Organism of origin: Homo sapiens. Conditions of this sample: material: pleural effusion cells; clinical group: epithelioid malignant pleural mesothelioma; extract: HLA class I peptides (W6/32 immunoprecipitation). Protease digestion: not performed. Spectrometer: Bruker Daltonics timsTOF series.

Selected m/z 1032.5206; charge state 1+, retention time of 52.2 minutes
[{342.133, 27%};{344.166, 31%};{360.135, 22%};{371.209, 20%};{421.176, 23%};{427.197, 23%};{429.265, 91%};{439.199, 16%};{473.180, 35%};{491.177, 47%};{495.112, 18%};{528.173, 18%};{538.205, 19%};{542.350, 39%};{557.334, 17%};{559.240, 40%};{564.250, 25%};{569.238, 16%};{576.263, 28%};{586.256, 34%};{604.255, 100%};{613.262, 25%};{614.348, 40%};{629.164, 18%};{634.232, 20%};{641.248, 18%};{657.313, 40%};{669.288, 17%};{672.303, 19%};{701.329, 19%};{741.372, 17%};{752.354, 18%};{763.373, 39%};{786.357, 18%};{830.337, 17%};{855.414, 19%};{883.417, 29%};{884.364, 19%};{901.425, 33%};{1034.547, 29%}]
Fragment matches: 604.255 b5; 429.265 y4; 491.177 b4; 542.350 y5; 586.256 b5-H2O; 901.425 b8; 883.417 b8-H2O; 576.263 a5; 360.135 internal ETE
Call: METELPSLL (confidence 99%)
Modifications: none; Precursor mass error: -7.3 ppm; Matched intensity: 37%; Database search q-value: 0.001; Measured neutral mass: 1031.513 Da